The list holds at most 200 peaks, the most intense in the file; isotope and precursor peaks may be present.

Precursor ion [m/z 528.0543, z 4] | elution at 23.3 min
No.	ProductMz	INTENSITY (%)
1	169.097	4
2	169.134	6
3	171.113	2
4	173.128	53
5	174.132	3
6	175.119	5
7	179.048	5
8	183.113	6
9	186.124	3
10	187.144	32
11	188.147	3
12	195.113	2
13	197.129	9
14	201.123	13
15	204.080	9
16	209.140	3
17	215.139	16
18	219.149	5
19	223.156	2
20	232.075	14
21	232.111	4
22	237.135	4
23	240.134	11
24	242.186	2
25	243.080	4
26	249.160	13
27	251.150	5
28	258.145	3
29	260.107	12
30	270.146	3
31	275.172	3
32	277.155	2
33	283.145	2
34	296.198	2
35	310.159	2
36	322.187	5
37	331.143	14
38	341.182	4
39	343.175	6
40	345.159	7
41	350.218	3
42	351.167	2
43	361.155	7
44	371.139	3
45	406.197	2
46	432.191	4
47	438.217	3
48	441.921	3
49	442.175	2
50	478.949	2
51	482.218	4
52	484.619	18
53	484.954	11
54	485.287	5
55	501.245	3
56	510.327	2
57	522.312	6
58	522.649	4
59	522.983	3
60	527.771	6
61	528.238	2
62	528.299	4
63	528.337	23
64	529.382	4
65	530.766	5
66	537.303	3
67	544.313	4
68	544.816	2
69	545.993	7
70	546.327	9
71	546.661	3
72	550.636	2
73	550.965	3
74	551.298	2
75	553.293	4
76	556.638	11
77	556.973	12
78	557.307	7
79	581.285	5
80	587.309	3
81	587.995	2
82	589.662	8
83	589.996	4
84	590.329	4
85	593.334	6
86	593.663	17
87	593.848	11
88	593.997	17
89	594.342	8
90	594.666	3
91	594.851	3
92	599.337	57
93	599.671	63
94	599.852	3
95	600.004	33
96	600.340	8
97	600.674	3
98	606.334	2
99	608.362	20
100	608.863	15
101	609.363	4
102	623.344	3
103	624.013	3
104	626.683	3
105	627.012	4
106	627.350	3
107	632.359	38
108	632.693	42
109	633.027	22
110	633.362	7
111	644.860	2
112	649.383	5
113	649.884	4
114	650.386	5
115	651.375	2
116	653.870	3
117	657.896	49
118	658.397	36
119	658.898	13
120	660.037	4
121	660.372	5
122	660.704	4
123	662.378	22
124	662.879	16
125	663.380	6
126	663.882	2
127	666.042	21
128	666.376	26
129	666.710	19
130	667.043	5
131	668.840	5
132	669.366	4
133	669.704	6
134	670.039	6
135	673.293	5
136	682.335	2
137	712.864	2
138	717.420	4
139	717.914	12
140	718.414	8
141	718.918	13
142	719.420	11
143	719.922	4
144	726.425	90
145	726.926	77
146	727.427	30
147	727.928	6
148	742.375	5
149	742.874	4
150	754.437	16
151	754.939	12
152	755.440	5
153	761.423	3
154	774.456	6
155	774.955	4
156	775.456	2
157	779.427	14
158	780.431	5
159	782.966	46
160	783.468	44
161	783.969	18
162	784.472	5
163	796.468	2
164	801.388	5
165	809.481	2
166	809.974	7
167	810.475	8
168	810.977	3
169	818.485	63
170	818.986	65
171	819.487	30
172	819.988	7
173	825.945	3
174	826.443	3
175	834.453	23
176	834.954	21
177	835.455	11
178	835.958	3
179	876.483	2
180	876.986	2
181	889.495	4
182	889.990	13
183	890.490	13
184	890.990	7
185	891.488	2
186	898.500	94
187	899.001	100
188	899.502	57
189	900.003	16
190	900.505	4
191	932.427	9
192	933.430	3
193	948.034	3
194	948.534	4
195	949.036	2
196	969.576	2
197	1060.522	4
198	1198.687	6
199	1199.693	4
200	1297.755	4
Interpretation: LTVC[Carbamidomethyl]ALHVTQTARERILK [almost certain, 99%]
Molecular formula: C91H161N29O26S | Calculated mass: 2108.1888 Da | Precursor mass error: -0.3 ppm | Share of listed intensity explained: 75% | Cleavages seen: 9 of 17 | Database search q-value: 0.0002 | Taxon: Drosophila melanogaster | Stretches of unproven order: T9-R15, I16-K18
Fragment matches: y3 2+ (187.144) | y10 2+ (608.362) | y11 2+ (657.896) | y12 2+ (726.425) | y12 3+ (484.619) | y13 2+ (782.966) | y13 3+ (522.312) | y14 2+ (818.485) | y14 3+ (545.993) | y15 2+ (898.500) | y15 3+ (599.337) | y16 2+ (948.034) | y16 3+ (632.359) | y17 3+ (666.042) | b2 (215.139) | y2-H2O (242.186) | y8-NH3 (969.576) | y10-NH3 (1198.687) | y10-NH3 2+ (599.852) | y11-NH3 (1297.755) | y11-NH3 2+ (649.383) | y12-H2O 2+ (717.420) | y12-NH3 2+ (717.914) | y13-NH3 2+ (774.456) | y14-H2O 2+ (809.481) | y14-NH3 2+ (809.974) | y15-H2O 2+ (889.495) | y15-NH3 2+ (889.990) | b2-H2O (197.129) | b3-H2O (296.198) | b8-H2O (876.483) | b10-H2O 2+ (553.293) | internal-TV-CO (173.128) | internal-TV-H2O (183.113) | internal-TV (201.123) | internal-C[Carbamidomethyl]A-CO (204.080) | internal-HV-CO (209.140) | internal-LH-CO (223.156) | internal-C[Carbamidomethyl]A (232.075) | internal-VC[Carbamidomethyl]-CO (232.111) | internal-HV (237.135) | internal-LH (251.150) | internal-VC[Carbamidomethyl] (260.107) | internal-ALH (322.187) | internal-VC[Carbamidomethyl]A (331.143) | internal-C[Carbamidomethyl]AL (345.159) | internal-LHV (350.218) | internal-TVC[Carbamidomethyl] (361.155) | internal-TVC[Carbamidomethyl]A (432.191) | internal-C[Carbamidomethyl]ALH (482.218) | internal-TV-CO isotope (174.132) | y12 3+ isotope (484.954) | y12 3+ 2nd isotope (485.287) | y13 3+ isotope (522.649) | y13 3+ 2nd isotope (522.983) | y14 3+ isotope (546.327) | y14 3+ 2nd isotope (546.661) | y15 3+ isotope (599.671) | y15 3+ 2nd isotope (600.004) | y15 3+ 3rd isotope (600.340) | y10 2+ isotope (608.863) | y10 2+ 2nd isotope (609.363) | y16 3+ isotope (632.693) | y16 3+ 2nd isotope (633.027) | y16 3+ 3rd isotope (633.362) | y11-NH3 2+ isotope (649.884) | y11-NH3 2+ 2nd isotope (650.386) | y11 2+ isotope (658.397) | y11 2+ 2nd isotope (658.898) | y17 3+ isotope (666.376) | y17 3+ 2nd isotope (666.710) | y17 3+ 3rd isotope (667.043) | y12-NH3 2+ isotope (718.414) | y12-NH3 2+ 2nd isotope (718.918) | y12-NH3 2+ 3rd isotope (719.420) | y12 2+ isotope (726.926) | y12 2+ 2nd isotope (727.427) | y12 2+ 3rd isotope (727.928) | y13-NH3 2+ isotope (774.955) | y13-NH3 2+ 2nd isotope (775.456) | y13 2+ isotope (783.468) | y13 2+ 2nd isotope (783.969) | y13 2+ 3rd isotope (784.472) | y14-NH3 2+ isotope (810.475) | y14-NH3 2+ 2nd isotope (810.977) | y14 2+ isotope (818.986) | y14 2+ 2nd isotope (819.487) | y14 2+ 3rd isotope (819.988) | y15-NH3 2+ isotope (890.490) | y15-NH3 2+ 2nd isotope (890.990) | y15-NH3 2+ 3rd isotope (891.488) | y15 2+ isotope (899.001) | y15 2+ 2nd isotope (899.502) | y15 2+ 3rd isotope (900.003) | y16 2+ isotope (948.534) | y16 2+ 2nd isotope (949.036) | y10-NH3 isotope (1199.693)

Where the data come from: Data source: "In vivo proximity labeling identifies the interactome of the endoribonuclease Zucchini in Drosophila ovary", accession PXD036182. In terms of species, the sample is from Drosophila melanogaster. The sample: material: ovary; genotype: transgenic Zucchini-TurboID; treatment: bait: Zucchini-TurboID; extract: streptavidin-enriched biotinylated peptides. Enzyme: trypsin. The measurements used Orbitrap Eclipse as the mass spectrometer and HCD for fragmentation.